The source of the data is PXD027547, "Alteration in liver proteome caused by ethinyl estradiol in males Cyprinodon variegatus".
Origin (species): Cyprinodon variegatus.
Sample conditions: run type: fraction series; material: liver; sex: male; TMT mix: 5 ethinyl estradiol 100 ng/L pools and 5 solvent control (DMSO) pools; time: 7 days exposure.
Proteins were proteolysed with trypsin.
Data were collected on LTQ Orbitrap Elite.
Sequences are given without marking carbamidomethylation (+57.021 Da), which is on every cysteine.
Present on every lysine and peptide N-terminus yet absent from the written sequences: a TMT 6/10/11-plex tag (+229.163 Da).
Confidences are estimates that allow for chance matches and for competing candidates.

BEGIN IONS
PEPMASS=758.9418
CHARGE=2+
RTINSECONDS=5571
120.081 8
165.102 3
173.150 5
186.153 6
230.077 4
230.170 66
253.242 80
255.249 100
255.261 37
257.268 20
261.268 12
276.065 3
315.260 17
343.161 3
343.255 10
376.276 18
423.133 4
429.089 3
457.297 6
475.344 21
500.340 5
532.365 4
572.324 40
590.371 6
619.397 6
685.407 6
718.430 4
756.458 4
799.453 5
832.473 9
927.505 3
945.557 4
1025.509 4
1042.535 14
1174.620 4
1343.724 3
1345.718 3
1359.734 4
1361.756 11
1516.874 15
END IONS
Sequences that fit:
1) INDINQDVK [99%]
Chemical formula: C60[13C]8H115N15[15N]2O21 | Calculated monoisotopic mass: 1515.8663 Da | Mass error: +1.8 ppm | Bonds covered: 8 of 8 | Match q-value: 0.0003 | Protein's organism: Cyprinodon variegatus | Precursor neutral mass: 1515.869 Da | Residues whose order the peaks leave open: none
Assigned peaks: y1 = 376.276; y2 = 475.344; y3 = 590.371; y4 = 718.430; y5 = 832.473; y6 = 945.557; y8 = 1174.620; b1 = 343.255; b2 = 457.297; b3 = 572.324; b4 = 685.407; b5 = 799.453; b6 = 927.505; b7 = 1042.535; b7-NH3 = 1025.509; a1 = 315.260; parent = 1516.874; internal NDI = 343.161; tag ion = 230.170